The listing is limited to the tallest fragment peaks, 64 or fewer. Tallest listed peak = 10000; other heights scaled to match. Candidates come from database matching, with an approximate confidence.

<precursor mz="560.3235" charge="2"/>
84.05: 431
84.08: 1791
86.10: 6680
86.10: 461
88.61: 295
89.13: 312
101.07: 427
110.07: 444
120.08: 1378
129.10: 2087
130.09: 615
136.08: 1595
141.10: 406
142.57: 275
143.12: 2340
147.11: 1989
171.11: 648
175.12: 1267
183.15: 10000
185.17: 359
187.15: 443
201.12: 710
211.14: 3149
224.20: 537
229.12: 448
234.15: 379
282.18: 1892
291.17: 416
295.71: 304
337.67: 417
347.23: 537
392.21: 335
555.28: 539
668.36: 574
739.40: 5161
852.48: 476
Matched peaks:
147.11 y1 +K
291.17 y3 +SG
392.21 y4 +T
555.28 y5 +Y
668.36 y6 +I
739.40 y7 +A
852.48 y8 +I
171.11 b2 +VA
129.10 y1-18
130.09 y1-17
143.12 a2
183.15 int(PI-28)
211.14 int(PI)
282.18 int(API)
84.08 immonium K-17
86.10 immonium L/I
136.08 immonium Y
Putative peptide: VAPIAIYTSGK, 99%
Modifications: none
Elemental formula: C52H86N12O15
Monoisotopic mass: 1118.6336 Da
Bond coverage: 8 of 10
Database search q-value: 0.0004
Protein: DNA replication licensing factor MCM5 (SMACR_03239, A0A8S8ZY94)
Neutral mass: 1118.632 Da
Order taken from the database: V1-A2, S9-G10

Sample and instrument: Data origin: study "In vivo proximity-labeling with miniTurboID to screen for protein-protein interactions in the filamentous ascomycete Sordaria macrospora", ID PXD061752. The sample is from Sordaria macrospora. enzyme=trypsin. For these measurements the instrument was Q Exactive HF. Fragment m/z values are singly charged equivalents where a charge could be assigned, and as recorded otherwise.